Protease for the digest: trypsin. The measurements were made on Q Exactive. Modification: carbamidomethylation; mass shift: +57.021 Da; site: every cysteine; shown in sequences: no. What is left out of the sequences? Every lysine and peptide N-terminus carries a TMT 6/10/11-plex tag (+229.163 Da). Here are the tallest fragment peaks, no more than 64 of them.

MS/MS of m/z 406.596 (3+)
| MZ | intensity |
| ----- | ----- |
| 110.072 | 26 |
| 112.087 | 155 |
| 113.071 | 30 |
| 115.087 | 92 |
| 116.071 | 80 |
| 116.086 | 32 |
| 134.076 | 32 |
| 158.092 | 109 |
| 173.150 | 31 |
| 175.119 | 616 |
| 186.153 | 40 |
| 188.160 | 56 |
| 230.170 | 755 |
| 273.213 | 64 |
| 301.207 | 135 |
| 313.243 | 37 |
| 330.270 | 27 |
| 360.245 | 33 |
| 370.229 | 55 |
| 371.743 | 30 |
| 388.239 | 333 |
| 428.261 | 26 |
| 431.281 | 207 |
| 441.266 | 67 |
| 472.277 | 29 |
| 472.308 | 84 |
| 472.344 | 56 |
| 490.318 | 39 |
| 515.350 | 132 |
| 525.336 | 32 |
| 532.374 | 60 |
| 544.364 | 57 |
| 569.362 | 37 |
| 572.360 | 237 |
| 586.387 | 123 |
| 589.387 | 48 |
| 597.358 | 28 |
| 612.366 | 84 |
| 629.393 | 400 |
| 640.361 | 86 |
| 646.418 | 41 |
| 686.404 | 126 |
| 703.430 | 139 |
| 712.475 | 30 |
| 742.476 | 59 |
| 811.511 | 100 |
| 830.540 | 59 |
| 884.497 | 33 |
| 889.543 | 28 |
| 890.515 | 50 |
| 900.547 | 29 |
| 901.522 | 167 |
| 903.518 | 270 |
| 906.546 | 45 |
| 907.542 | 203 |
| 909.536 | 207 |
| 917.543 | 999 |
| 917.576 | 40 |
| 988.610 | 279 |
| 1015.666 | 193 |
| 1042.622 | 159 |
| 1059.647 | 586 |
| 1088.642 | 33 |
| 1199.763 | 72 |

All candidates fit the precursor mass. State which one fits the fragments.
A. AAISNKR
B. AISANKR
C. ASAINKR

C: ASAINKR. Looking at matched b and y ions, we get 7 for A, 7 for B and 9 for C.

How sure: near certain
Annotated peaks: {"imm R-NH3": 112.087, "y1-NH3": 158.092, "y1": 175.119, "tag ion": 230.170, "a1": 273.213, "b1": 301.207, "a2": 360.245, "b2-H2O": 370.229, "y4-NH3++": 371.743, "b2": 388.239, "a3": 431.281, "b3-H2O": 441.266, "y2-NH3": 515.350, "y2": 532.374, "a4": 544.364, "b4": 572.360, "y3-NH3": 629.393, "y3": 646.418, "b5": 686.404, "y4-NH3": 742.476, "y5": 830.540, "y6-NH3": 900.547, "y6": 917.576}